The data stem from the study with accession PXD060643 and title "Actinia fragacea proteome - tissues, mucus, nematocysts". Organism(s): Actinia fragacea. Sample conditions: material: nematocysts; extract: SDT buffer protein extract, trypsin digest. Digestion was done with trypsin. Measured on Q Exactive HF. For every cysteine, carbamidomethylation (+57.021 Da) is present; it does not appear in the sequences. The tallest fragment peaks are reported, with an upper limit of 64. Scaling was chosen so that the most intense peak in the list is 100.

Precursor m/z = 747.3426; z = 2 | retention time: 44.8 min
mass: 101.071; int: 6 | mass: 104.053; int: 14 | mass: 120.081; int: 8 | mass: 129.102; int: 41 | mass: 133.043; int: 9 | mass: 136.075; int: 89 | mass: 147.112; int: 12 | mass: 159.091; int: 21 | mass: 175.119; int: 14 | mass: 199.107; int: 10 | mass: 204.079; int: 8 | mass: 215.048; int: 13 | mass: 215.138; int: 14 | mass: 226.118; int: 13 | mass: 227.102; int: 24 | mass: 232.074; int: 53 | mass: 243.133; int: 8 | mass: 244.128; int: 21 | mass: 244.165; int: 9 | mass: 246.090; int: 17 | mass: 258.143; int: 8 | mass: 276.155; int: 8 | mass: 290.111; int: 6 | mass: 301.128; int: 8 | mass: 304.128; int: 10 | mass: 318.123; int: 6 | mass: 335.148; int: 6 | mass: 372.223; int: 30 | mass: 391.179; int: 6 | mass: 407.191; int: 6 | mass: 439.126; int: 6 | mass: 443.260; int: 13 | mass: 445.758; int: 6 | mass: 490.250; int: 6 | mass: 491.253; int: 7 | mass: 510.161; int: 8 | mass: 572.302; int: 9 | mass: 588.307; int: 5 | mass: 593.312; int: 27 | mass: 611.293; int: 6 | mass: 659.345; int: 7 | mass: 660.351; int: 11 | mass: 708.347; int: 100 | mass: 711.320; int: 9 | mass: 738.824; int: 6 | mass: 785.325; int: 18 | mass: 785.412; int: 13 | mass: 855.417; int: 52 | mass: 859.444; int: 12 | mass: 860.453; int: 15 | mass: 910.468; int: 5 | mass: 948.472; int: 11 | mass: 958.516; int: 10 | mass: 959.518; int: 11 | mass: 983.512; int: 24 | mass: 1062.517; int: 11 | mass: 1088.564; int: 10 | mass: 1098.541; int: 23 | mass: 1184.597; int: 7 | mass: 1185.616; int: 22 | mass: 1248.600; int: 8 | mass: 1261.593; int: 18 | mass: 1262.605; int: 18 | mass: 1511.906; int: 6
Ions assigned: y1 +K (147.11), y3 +PQ (372.22), y4 +A (443.26), y5 +E (572.30), y7 +NV (785.41), y8 +Y (948.47), y9 +N (1062.52), y10 +W (1248.60), b2 +MN (246.09), y1-H2O (129.10), y2-NH3 (258.14), parent-NH3++ (738.82), imm. Q (101.07), imm. M (104.05), imm. Y (136.08), imm. W (159.09)
Peptide matches:
- MNWNYNVEAPQK	secure
Modifications: none
Chemical formula: C66H96N18O20S
Matched intensity: 30%
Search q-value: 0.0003
Precursor neutral mass: 1492.671 Da